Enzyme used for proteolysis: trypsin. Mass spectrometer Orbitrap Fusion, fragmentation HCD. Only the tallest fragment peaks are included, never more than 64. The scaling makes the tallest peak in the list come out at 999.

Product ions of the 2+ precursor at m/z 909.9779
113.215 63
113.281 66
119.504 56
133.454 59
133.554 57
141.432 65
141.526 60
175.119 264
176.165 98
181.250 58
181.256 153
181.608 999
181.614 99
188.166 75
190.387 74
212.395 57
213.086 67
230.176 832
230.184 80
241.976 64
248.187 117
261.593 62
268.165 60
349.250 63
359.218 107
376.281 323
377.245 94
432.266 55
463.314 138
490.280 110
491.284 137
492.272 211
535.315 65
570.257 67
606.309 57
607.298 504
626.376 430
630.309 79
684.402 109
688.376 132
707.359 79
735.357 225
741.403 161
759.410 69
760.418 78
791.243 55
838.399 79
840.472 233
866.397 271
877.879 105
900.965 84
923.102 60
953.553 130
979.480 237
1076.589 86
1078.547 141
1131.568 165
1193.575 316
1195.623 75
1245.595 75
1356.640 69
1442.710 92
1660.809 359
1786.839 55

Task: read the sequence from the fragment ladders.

Since the precursor at m/z 909.9779 has charge 2+, its neutral mass is 1817.941 Da.

y series | from C-terminus | start H2O + H+ (19.018):
y1 376.281: +357.263 = K(+229.16)
y2 463.314: +87.033 = S
y3 626.376: +163.062 = Y
y4 741.403: +115.027 = D
y5 840.472: +99.069 = V
y6 953.553: +113.081 = L/I
y? 1442.710: +489.157 = residues not identified by this step
The last y ion falls 376.24 short of MH+, which corresponds to F with the terminal +229.16

The b series goes from the N-terminus, and its starting value is a proton (1.007):
b1 377.245: +376.238 = F with the terminal +229.16
b2 492.272: +115.027 = D
b3 607.298: +115.026 = D
b4 735.357: +128.059 = Q
b5 866.397: +131.040 = M
b6 979.480: +113.083 = L/I
b7 1078.547: +99.067 = V
b8 1193.575: +115.028 = D
b9 1356.640: +163.065 = Y
Step from the last b ion to MH+ less water: 444.30 = possibly K(+229.16) + S

matched_peptide = (tmt)-FDDQMLVDYSK(tmt); calculated_mass = 1817.928 Da. The steps do not tell L from I, so the letters chosen there are not shown by the ladders.

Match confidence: confident
Identified fragments:
  349.250 a1
  376.281 y1
  377.245 b1
  463.314 y2
  492.272 b2
  607.298 b3
  626.376 y3
  707.359 a4
  735.357 b4
  741.403 y4
  838.399 a5
  840.472 y5
  866.397 b5
  900.965 parent-H2O^2+
  953.553 y6
  979.480 b6
  1078.547 b7
  1193.575 b8
  1195.623 y8-NH3
  1356.640 b9
  1442.710 y10